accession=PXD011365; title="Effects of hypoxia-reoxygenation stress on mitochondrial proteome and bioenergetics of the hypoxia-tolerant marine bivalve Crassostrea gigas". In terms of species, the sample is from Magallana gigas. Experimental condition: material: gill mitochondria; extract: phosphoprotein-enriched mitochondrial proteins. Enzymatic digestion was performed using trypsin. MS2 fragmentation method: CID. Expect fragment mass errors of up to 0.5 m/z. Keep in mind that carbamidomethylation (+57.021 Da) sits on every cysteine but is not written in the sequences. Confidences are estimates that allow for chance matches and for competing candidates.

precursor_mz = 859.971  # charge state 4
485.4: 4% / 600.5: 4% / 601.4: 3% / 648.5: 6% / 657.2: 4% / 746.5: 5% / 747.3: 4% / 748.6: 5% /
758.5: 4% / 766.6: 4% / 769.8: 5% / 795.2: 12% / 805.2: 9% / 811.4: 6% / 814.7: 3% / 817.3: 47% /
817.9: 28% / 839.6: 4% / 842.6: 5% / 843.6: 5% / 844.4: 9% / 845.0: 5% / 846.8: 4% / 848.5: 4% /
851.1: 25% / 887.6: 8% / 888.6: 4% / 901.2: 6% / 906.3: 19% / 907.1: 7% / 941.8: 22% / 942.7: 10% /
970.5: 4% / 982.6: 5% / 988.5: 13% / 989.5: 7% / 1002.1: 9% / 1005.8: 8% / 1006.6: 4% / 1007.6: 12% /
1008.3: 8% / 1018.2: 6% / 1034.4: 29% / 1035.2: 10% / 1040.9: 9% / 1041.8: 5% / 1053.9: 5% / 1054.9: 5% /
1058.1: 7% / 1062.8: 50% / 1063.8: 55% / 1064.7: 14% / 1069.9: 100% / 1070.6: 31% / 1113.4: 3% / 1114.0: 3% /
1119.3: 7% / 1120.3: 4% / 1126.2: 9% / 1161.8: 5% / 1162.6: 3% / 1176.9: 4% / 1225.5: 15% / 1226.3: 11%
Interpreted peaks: 485.4 -> y4 | 842.6 -> y7 | 941.8 -> y17^2 | 1005.8 -> y18^2 | 1034.4 -> y19^2 | 1062.8 -> y20^2 | 1119.3 -> y21^2 | 1176.9 -> y22^2 | 1225.5 -> y23^2 | 817.3 -> y23^3 | 851.1 -> y24^3 | 1007.6 -> y28^3 | 1040.9 -> y29^3 | 1069.9 -> y30^3 | 887.6 -> b8 | 988.5 -> b9 | 1063.8 -> y30-H2O^3 | 970.5 -> b9-H2O | 805.2 -> y14^2 or b16-H2O^2 | 888.6 -> b8+i | 989.5 -> b9+i
Potential peptides: {"VMSVDKVQTPDLGGQATTLEVIQAIIEDIKPK": "99%"}
PTMs: none
Elemental formula: C151H258N38O50S
Explained intensity: 58%
Backbone bonds with an ion: 13 of 31
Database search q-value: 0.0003
Stretches of unproven order: V1-M2, D5-Q8, A16-I25, I26-D28, I29-K32